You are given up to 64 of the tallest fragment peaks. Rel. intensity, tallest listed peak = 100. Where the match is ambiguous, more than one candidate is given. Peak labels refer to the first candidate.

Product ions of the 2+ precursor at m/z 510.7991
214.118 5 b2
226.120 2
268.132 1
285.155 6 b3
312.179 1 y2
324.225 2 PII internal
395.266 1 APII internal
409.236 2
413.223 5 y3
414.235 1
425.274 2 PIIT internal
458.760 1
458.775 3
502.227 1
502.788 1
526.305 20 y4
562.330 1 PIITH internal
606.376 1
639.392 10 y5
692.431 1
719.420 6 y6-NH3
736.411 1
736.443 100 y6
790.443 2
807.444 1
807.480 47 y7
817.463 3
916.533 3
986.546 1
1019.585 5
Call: NVAPIITHR
How sure: 0.99
Next best: n/a
Chemical formula: C45H77N15O12; Calculated mass: 1019.5876 Da; Protein: L-threonine 3-dehydrogenase (tdh, B2UMC7); Species: Akkermansia muciniphila; Termini: one end was not made by the enzyme; Order not shown by the fragments: N1-V2, H8-R9

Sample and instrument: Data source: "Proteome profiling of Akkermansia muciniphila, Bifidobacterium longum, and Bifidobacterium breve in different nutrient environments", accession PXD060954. Biological source: Akkermansia muciniphila ATCC BAA-835. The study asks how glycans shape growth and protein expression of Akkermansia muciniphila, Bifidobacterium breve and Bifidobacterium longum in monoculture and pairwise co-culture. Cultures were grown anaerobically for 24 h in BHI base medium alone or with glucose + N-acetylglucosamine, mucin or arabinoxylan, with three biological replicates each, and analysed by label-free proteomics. Sample details: strain: ATCC BAA-835; treatment: monoculture; medium: BHI base medium; material: cell pellet; time: 24 h. The digestion used trypsin. The mass spectrometer used for acquisition was timsTOF Pro.